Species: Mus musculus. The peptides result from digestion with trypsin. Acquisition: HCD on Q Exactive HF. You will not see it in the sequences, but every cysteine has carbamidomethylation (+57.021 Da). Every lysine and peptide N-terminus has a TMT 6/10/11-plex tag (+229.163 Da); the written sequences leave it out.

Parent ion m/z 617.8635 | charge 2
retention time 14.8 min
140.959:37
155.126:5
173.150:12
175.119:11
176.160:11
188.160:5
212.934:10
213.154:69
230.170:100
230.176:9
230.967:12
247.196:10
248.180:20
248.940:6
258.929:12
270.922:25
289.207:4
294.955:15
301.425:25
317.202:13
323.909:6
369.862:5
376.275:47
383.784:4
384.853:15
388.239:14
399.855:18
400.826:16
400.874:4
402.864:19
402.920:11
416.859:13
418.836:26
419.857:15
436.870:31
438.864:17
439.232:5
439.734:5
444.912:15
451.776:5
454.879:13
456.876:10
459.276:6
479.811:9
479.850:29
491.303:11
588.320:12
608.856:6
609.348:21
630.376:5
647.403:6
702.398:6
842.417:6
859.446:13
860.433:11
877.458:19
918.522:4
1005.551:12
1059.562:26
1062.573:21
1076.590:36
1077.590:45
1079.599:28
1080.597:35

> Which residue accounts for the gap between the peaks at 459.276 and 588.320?
Peak-to-peak difference 129.044; matches glutamate (E), residue mass 129.043.

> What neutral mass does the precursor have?
The neutral mass is 1233.712 Da, from (m/z − 1.00728) × 2.

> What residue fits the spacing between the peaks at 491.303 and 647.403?
The observed gap, 156.100, agrees with the residue mass of arginine (R), 156.101.

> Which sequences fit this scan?
SAAERDK
How sure: secure, 99%
Also possible: none in contention

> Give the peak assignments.
- 230.17: whole tag
- 289.21: a1
- 317.20: b1
- 376.28: y1
- 388.24: b2
- 459.28: b3
- 491.30: y2
- 588.32: b4
- 608.86: prec-18^2+
- 609.35: prec-17^2+
- 630.38: y3-17
- 647.40: y3
- 842.42: b6-17
- 859.45: b6
- 918.52: y6

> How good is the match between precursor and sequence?
m/z (calc) = 617.8614; error = +3.4 ppm.